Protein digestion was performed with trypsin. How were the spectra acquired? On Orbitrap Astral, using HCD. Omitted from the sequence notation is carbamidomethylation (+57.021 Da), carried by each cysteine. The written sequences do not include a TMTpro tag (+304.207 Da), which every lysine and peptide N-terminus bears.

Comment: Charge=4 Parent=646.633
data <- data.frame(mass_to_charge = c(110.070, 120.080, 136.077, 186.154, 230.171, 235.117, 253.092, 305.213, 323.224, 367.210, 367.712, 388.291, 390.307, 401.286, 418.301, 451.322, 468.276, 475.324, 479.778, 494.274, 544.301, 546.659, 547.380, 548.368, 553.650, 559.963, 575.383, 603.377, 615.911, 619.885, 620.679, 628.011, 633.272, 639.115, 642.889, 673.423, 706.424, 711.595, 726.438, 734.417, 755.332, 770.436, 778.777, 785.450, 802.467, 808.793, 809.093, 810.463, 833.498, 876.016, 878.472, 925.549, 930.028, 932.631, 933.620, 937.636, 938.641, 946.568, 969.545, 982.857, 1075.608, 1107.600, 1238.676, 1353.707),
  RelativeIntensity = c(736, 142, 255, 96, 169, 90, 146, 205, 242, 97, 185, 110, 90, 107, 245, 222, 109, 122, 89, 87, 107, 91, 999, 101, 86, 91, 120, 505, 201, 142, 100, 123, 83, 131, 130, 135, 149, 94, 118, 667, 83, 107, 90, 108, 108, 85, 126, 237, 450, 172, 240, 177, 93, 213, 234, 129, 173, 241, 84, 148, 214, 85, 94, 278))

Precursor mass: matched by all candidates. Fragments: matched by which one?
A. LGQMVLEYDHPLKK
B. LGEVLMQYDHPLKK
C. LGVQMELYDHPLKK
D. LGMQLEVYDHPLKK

It is A, LGQMVLEYDHPLKK.

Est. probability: 99%
Peak assignments: y1 451.322 | y4^2+ 547.380 | y5^2+ 615.911 | y6^2+ 673.423 | y8^3+ 546.659 | y9^2+ 876.016 | y10^2+ 925.549 | b1 418.301 | b2 475.324 | b3 603.377 | b4 734.417 | b5 833.498 | b6 946.568 | b7 1075.608 | b8 1238.676 | b9 1353.707 | y8-H2O^2+ 810.463 | a1 390.307 | a3 575.383 | a4 706.424 | int. HP 235.117 | int. DH 253.092 | Imm-H 110.070 | Imm-Y 136.077 | whole tag 305.213